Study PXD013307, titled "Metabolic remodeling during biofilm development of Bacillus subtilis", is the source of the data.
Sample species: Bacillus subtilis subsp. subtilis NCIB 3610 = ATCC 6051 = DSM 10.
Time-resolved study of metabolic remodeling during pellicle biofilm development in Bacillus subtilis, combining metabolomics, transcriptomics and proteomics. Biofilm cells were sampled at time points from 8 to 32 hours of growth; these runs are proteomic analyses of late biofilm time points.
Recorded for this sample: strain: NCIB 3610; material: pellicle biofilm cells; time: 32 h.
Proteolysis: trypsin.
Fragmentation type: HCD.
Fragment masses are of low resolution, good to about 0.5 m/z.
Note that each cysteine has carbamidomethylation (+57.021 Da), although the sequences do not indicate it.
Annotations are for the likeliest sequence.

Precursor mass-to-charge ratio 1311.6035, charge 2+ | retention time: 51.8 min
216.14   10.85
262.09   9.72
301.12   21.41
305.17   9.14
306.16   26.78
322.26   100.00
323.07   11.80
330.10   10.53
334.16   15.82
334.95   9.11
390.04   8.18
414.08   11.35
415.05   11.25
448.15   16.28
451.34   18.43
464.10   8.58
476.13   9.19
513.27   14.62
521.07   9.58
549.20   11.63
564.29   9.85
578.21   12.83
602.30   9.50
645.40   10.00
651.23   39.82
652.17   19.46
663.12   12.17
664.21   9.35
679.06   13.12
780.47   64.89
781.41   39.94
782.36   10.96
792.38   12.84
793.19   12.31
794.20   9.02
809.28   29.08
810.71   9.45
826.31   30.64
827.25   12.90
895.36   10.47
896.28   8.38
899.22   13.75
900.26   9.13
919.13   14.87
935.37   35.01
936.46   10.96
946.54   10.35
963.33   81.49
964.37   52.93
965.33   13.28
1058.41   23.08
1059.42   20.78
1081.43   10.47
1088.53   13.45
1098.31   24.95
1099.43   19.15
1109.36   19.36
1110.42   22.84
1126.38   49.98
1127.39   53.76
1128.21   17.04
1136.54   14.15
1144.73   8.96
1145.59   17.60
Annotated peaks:
y2: 322.26
y3: 451.34
y4: 564.29
y5: 651.23
y6: 780.47
y7: 895.36
y8: 1058.41
b2: 334.16
b3: 448.15
b4: 549.20
b5: 663.12
b6: 826.31
b7: 963.33
b8: 1126.38
b6-17: 809.28
b8-17: 1109.36
a2: 306.16
a7: 935.37
y5 isotope: 652.17
y6 isotope: 781.41
b6 isotope: 827.25
b7 isotope: 964.37
Likeliest peptide: WFNTNYHYIVPEYDESIEFR
Confidence: 0.99
Alternative assignments: none found
Mods: none | Explained intensity: 56% | Backbone bonds with an ion: 14 of 19 | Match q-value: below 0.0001 | From protein: 5-methyltetrahydropteroyltriglutamate--homocysteine methyltransferase (metE, P80877) | Residues: 113-132 | Protein's organism: Bacillus subtilis | Observed mass: 2621.192 Da